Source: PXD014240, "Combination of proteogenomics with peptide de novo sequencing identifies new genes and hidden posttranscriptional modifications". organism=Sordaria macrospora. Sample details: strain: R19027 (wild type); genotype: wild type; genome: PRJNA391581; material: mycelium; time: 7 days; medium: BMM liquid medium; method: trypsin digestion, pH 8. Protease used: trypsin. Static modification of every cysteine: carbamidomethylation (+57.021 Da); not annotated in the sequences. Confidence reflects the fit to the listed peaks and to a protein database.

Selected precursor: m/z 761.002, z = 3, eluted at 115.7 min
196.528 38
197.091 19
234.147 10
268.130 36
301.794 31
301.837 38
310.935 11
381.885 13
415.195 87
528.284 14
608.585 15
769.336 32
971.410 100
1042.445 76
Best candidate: VN(-17.03)AFLTDM(+15.99)SNFAAMNEEYSK
Reliability: toss-up, 40%
Alternative assignments: other - toss-up, 60%
Observed mass: 2279.984 Da
Interpreted peaks:
y2+: 234.147
y6+: 769.336
y8+: 971.410
y9+: 1042.445
b2+: 197.091
b3+: 268.130
b4+: 415.195
b5+: 528.284